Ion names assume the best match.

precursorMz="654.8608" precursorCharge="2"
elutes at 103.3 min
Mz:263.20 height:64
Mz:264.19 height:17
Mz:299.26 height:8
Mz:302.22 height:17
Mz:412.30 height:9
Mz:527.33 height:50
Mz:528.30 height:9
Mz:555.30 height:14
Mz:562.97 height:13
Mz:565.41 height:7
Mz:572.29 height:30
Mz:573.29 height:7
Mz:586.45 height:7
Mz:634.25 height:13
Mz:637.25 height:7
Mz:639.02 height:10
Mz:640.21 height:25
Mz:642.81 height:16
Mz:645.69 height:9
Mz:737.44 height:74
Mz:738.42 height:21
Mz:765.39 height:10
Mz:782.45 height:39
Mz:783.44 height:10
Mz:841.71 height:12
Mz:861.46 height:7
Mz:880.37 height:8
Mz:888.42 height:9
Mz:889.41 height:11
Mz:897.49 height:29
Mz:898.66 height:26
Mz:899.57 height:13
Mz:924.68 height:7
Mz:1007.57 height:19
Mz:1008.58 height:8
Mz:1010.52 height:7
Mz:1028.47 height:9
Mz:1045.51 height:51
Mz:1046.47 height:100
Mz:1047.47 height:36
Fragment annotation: 299.26 -> b3, 302.22 -> y2, 412.30 -> b4, 527.33 -> y4, 528.30 -> y4 M+1, 555.30 -> b5-NH3, 562.97 -> y9^2, 572.29 -> b5, 573.29 -> b5 M+1, 645.69 -> parent-H2O^2, 737.44 -> y6, 738.42 -> y6 M+1, 765.39 -> b7-NH3, 782.45 -> b7, 783.44 -> b7 M+1, 861.46 -> b8-H2O, 880.37 -> y7-NH3, 897.49 -> y7, 1007.57 -> b9, 1008.58 -> b9 M+1, 1010.52 -> y8
Leading candidate: AINLC(+57.02)PLPKPW
Est. probability: 0.99
PTMs: carbamidomethylation on C5 | Calculated mass: 1307.7060 Da | Mass error: +0.8 ppm | Cleavages seen: 6 of 10 | Protein: Fructose-bisphosphate aldolase B (ALDOB, P05062) | Residues: 286-296 | Neutral mass: 1307.707 Da | Peptide ends: one end was not made by the enzyme | Residues the ladder does not order: A1-I2, P6-L7, P8-K9, P10-W11

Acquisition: The biological source of the sample is Homo sapiens. The sample: method: Orbitrap Fusion Lumos, chymotrypsin digest, CID. The digesting enzyme was chymotrypsin. Acquired with CID fragmentation. Fragment tolerance: 0.5 m/z.